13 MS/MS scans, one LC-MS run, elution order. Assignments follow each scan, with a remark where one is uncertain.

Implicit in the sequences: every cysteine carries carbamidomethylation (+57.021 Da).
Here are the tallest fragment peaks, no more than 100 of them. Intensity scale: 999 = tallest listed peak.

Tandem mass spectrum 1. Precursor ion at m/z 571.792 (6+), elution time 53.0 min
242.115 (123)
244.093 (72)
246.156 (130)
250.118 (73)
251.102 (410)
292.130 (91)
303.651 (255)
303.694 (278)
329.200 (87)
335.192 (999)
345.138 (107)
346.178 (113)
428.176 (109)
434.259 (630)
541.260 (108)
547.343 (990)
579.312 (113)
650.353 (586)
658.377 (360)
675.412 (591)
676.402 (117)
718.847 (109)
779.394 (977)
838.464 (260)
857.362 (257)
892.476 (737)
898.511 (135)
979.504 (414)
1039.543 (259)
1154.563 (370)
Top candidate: none found
Seems to contain ions of: GEGTTIDGGSYQLVTSK, charge 3, m/z 571.62; its peaks: b3 244.093, y3 335.192, b4 345.138, y4 434.259, y5 547.343, y7 838.464, y10 1039.543, y11 1154.563

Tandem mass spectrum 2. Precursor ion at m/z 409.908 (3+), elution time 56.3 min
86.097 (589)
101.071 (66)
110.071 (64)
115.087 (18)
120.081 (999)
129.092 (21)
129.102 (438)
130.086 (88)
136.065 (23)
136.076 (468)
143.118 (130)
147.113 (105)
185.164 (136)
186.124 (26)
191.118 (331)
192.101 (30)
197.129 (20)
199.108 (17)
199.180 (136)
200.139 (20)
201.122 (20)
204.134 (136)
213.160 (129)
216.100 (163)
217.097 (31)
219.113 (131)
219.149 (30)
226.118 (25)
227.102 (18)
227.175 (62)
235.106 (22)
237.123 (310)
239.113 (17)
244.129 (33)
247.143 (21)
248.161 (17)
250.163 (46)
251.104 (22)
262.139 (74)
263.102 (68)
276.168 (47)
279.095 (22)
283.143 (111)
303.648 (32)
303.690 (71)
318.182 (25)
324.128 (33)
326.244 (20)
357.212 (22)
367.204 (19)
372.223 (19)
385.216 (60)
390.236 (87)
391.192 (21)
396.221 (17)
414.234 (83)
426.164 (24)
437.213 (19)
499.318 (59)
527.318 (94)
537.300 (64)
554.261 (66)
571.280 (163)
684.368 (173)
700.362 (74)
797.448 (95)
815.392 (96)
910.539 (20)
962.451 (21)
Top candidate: not identified

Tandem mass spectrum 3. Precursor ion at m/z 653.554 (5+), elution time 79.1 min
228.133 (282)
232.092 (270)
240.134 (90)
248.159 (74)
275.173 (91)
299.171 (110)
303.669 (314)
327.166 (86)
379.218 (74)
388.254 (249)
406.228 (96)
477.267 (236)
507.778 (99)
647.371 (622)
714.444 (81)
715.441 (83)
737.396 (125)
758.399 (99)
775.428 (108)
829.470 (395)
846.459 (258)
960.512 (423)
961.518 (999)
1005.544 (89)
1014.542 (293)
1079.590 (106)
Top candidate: VQTMSQTLVNHKNDVLVGIATPAAQGLASATK, probability 0.90
Modifications: none
Formula: C140H239N41O46S
Intensity explained: 37%
Protein: ABC transporter substrate-binding protein (IGS65_001420, A0AAX1K2Z9)
Residues: 87-118
Taxon: Streptococcus mutans
Peak labels:
  248.159 y2 +TK
  406.228 y4 +SA
  477.267 y5 +A
  647.371 y7 +GL
  775.428 y8 +Q
  846.459 y9 +A
  507.778 y11^2 +PA
  228.133 b2 +VQ
  758.399 y8-NH3
  379.218 y8-H2O^2
  240.134 internal PAA
  299.171 internal QGL

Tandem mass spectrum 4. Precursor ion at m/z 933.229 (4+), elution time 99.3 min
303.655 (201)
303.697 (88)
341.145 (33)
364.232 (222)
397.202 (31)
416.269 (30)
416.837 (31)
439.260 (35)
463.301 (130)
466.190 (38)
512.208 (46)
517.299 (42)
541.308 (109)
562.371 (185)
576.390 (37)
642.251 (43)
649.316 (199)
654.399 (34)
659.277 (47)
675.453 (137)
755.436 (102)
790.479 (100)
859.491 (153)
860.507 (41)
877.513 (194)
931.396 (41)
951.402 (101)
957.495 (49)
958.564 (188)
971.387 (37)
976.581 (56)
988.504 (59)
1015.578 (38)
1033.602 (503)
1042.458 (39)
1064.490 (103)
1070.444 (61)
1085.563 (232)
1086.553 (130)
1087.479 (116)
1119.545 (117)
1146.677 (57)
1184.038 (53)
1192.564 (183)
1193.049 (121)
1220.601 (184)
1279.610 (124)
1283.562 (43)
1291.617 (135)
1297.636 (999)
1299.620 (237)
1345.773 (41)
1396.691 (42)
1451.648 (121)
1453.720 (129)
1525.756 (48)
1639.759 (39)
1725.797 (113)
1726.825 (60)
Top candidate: no confident match

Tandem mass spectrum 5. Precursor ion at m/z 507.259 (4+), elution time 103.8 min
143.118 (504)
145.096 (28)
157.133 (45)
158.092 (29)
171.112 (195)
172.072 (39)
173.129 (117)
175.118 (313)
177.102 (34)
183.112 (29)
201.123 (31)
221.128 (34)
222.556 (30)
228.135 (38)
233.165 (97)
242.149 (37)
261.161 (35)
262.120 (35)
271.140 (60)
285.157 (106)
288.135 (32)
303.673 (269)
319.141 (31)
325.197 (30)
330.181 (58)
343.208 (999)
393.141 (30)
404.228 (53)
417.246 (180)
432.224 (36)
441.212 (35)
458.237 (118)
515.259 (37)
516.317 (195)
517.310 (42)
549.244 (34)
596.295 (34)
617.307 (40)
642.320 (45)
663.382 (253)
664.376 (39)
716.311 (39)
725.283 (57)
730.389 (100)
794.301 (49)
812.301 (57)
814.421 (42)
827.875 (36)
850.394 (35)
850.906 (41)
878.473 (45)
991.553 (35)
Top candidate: unidentified
Seems to contain ions of: FINGVLSQFVLER, charge 3, m/z 507.95; its peaks: y1 175.118, b2 261.161, y3 417.246, b4 432.224, y4 516.317, y5 663.382, y7 878.473, y8 991.553

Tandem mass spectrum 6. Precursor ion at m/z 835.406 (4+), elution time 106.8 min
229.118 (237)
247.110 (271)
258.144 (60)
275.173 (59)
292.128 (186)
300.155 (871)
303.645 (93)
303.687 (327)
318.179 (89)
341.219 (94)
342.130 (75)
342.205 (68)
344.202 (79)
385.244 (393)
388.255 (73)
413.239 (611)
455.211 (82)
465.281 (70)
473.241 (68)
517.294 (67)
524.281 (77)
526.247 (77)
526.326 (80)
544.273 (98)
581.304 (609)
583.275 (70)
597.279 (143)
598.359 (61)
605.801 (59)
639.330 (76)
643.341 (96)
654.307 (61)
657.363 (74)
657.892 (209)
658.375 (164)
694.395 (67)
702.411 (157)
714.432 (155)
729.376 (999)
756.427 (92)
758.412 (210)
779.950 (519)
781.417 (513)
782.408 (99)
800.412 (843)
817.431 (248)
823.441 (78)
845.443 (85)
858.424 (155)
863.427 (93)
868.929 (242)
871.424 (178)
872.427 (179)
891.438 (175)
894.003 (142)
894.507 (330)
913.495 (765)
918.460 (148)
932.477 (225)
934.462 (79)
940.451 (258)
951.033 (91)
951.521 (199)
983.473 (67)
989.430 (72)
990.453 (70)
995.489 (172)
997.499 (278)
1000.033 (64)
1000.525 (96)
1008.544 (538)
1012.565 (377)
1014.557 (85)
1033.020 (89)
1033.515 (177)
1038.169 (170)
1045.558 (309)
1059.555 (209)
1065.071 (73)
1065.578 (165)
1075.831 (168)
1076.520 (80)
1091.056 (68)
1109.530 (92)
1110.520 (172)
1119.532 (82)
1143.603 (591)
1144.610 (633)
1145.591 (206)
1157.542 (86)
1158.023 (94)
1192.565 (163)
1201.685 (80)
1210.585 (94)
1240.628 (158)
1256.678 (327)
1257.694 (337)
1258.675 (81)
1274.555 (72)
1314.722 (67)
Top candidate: not identified

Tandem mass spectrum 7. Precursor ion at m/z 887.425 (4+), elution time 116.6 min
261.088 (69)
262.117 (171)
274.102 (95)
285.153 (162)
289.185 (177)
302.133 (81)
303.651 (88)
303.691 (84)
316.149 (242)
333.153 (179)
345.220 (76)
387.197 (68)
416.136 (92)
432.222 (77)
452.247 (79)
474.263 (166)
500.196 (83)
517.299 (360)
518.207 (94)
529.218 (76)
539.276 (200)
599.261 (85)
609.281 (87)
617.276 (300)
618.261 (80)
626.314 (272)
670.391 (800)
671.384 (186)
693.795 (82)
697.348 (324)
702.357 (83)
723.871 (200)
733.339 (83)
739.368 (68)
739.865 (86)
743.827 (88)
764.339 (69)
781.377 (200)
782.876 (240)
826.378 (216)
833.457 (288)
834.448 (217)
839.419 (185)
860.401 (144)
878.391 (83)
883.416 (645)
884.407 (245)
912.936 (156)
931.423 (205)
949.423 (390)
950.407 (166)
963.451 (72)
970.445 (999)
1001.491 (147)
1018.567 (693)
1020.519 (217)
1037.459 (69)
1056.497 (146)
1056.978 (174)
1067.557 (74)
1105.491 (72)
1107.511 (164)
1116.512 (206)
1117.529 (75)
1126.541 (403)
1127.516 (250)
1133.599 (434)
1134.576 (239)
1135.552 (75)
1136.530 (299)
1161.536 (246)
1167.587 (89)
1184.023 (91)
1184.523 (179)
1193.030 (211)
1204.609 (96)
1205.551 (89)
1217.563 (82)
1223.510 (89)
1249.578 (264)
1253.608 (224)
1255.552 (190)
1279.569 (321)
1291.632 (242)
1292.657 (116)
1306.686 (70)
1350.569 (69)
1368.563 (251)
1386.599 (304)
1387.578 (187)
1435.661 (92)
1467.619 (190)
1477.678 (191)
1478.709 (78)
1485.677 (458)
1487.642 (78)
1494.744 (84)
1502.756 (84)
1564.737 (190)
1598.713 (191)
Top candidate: unknown

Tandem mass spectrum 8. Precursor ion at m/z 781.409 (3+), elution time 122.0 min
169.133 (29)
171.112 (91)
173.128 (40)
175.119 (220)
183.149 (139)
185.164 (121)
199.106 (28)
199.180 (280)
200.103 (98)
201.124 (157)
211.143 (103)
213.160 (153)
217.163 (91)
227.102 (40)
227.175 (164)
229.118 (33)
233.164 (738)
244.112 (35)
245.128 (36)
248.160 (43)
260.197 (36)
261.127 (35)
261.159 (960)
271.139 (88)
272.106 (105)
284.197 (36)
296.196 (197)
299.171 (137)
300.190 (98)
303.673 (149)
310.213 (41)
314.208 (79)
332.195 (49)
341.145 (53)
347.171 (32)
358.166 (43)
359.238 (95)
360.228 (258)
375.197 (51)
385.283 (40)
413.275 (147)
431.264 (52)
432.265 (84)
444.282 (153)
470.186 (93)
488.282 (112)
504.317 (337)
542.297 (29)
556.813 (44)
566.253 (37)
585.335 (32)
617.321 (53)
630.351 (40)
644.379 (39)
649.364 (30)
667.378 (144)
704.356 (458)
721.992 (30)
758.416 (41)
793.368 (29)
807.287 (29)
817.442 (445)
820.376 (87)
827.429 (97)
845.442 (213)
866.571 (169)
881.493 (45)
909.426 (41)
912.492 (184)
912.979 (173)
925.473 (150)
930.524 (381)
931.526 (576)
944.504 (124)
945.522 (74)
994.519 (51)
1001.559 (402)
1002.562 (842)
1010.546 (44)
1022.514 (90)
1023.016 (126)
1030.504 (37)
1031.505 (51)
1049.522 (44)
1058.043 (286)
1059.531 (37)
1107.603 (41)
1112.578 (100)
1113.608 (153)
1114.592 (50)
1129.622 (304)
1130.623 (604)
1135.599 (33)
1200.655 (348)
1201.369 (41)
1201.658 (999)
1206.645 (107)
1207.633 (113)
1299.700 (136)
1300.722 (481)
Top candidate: no peptide assigned
Seems to contain ions of: FLVAQALLSELAER, charge 2, m/z 780.44; its peaks: y1 175.119, b2 261.159, b3 360.228, y3 375.197, b4 431.264, y4 488.282, y5 617.321, y6 704.356, y7 817.442, y8 930.524, y9 1001.559, y10 1129.622, y11 1200.655

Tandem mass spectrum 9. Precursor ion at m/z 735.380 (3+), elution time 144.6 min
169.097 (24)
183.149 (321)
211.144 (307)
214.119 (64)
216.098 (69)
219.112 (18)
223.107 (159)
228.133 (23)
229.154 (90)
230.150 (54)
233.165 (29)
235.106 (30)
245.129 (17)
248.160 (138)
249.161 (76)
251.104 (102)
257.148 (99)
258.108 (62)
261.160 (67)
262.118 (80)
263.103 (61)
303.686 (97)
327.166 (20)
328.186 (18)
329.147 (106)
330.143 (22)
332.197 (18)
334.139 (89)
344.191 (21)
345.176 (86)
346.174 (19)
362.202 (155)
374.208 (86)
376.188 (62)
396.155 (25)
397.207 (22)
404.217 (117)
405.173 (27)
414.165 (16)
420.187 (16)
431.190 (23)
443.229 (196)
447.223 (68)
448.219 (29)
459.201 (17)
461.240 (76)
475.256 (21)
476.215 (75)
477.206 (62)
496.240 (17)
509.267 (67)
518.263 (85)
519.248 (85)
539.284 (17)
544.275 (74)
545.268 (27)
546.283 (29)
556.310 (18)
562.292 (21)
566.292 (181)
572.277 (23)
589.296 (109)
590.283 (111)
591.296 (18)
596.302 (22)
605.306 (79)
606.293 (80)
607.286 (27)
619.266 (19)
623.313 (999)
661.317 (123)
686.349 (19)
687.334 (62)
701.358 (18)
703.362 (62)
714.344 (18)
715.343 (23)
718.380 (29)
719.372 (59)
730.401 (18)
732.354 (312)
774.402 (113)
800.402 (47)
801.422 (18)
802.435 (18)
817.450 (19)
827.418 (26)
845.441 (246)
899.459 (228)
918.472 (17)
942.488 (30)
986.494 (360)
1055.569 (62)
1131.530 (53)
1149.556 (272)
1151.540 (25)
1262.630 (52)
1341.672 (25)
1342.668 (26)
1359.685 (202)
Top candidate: unknown

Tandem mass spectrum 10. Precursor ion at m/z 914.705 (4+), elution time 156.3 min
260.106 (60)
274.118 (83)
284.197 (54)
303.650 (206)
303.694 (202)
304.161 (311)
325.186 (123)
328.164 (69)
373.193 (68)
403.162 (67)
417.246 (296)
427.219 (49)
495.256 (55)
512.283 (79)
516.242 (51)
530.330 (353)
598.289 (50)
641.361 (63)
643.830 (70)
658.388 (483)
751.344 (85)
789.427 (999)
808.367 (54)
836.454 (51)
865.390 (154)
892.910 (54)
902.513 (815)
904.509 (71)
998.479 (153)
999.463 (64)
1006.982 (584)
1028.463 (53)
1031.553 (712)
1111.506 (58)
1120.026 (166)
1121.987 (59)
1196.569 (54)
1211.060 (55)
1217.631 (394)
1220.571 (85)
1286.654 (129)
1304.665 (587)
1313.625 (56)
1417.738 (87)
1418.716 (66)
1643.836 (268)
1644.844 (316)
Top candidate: no reliable match

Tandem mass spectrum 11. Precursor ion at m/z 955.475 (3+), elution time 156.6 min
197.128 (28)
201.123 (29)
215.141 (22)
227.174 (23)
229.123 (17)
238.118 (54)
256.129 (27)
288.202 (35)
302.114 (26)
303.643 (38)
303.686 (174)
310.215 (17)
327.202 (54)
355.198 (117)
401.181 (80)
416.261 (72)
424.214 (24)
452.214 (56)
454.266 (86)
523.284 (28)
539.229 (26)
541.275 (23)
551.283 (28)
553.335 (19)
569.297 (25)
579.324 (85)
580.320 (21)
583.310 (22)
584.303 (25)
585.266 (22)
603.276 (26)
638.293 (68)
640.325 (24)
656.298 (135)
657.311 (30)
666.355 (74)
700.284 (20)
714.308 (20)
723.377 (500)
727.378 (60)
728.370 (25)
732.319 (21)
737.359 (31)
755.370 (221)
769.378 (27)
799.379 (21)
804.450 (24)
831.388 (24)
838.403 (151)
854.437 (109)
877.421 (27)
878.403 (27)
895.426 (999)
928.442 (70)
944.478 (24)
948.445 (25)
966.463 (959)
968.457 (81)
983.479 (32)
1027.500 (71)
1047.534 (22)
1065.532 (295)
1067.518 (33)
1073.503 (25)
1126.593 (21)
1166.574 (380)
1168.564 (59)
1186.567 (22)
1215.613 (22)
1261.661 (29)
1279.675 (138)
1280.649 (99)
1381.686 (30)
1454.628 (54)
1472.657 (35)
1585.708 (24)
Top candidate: unassigned

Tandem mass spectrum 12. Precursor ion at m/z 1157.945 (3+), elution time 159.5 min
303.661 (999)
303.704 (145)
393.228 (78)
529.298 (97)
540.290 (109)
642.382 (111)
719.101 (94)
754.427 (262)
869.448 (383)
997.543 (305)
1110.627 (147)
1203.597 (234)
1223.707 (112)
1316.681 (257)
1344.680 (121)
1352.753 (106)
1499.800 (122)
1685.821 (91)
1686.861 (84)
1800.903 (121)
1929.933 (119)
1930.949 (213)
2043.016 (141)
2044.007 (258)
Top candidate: KSALELGGNDAFLILEDADFELLKDTIFFAR, probability 0.99
Modifications: none
Formula: C160H247N37O49
Intensity explained: 67%
Protein: NAD-dependent succinate-semialdehyde dehydrogenase (IGS65_007430, A0AAX1K196)
Residues: 225-255
Taxon: Streptococcus mutans
Peak labels:
  393.228 y3 +FAR
  540.290 y4 +F
  754.427 y6 +TI
  869.448 y7 +D
  997.543 y8 +K
  1110.627 y9 +L
  1223.707 y10 +L
  1352.753 y11 +E
  1499.800 y12 +F
  1800.903 y15 +DAD
  1929.933 y16 +E
  2043.016 y17 +L
  529.298 b5
  642.382 b6 +L
  1203.597 b12
  1316.681 b13 +L
  1930.949 y16+i
  2044.007 y17+i

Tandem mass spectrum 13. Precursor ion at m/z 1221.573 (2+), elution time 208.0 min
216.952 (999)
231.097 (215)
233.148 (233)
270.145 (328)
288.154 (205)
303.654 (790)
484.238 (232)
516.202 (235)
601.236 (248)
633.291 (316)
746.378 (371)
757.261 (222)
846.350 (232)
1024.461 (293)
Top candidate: SSLVDMLYDIIWGNQDTEETL, probability 0.90
Modifications: none
Formula: C107H164N24O39S
Intensity explained: 45%
Protein: Quaternary amine transport ATP-binding protein (IGS65_007385, A0AAX1K1G4)
Residues: 363-383
Taxon: Streptococcus mutans
Peak labels:
  233.148 y2 +TL
  288.154 b3 +SSL
  633.291 b6 +VDM
  746.378 b7 +L
  1024.461 b9 +YD
  270.145 b3-H2O
  484.238 b5-H2O
  231.097 internal TE

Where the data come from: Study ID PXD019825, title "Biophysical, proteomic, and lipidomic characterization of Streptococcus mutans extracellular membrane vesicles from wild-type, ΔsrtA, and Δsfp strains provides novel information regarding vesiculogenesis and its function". The sample was prepared from Streptococcus mutans serotype C. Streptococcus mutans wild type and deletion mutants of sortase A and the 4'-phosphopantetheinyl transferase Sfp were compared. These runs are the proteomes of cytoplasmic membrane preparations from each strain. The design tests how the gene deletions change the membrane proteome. Sample details: material: cytoplasmic membrane; medium: Terleckyj defined medium; genotype: wild type. The protein sample was treated with trypsin for digestion. The measurements were made on Q Exactive HF.